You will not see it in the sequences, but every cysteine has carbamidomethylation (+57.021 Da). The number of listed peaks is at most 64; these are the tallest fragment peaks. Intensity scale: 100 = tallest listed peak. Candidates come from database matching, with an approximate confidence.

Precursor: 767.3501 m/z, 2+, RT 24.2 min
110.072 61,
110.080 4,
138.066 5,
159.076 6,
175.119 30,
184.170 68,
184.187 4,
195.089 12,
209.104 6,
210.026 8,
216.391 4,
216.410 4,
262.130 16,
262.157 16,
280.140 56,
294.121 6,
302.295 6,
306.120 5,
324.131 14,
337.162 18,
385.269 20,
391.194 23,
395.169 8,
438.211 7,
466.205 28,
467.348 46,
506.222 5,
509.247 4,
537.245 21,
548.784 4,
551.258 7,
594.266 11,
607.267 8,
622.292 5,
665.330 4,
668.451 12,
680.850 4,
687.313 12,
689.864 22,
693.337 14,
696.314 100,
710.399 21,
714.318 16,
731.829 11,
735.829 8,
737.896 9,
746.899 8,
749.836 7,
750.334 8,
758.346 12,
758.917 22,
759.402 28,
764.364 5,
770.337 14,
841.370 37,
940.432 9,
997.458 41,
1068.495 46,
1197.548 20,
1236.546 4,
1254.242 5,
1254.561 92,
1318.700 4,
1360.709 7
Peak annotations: 110.072 = Imm-H | 175.119 = y_1 | 195.089 = HG internal | 209.104 = AH internal | 262.130 = b_3-H2O | 280.140 = b_3 | 306.120 = HGE-H2O internal | 324.131 = HGE internal | 337.162 = b_4 | 391.194 = y_3 | 395.169 = AHGE internal | 438.211 = a_5 | 466.205 = b_5 | 506.222 = y_4 | 509.247 = a_6 | 537.245 = b_6 | 594.266 = b_7 | 607.267 = y_5 | 687.313 = y_13-H2O++ | 693.337 = b_8 | 696.314 = y_13++ | 731.829 = y_14++ | 758.346 = p-H2O++ | 764.364 = b_9 | 770.337 = y_6 | 841.370 = y_7 | 940.432 = y_8 | 997.458 = y_9 | 1068.495 = y_10 | 1197.548 = y_11 | 1236.546 = y_12-H2O | 1254.561 = y_12
Putative peptide: AAHGEAGVAYTDESR
Conf.: confident, 99%
Modified residues: none
Chemical formula: C63H96N20O25
Precursor error: +0.1 ppm
Cleavages seen: 13 of 14
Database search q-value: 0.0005
Source protein: transketolase (Esi_0002_0327, D7FQF5)
Position in protein: 325-339
Organism: Ectocarpus siliculosus
Measured neutral mass: 1532.686 Da
Cleavage: one end was not made by the enzyme
Residues whose order the peaks leave open: E13-S14

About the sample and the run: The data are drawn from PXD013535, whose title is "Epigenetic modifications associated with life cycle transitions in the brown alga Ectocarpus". Sample from Ectocarpus siliculosus. Sample conditions: strain: Ec32; material: histones from isolated nuclei; extract: acid-extracted histones, SDS-PAGE gel band, protease digest. The digesting enzyme was trypsin. Fragmentation was carried out by HCD, with Q Exactive HF-X as the instrument.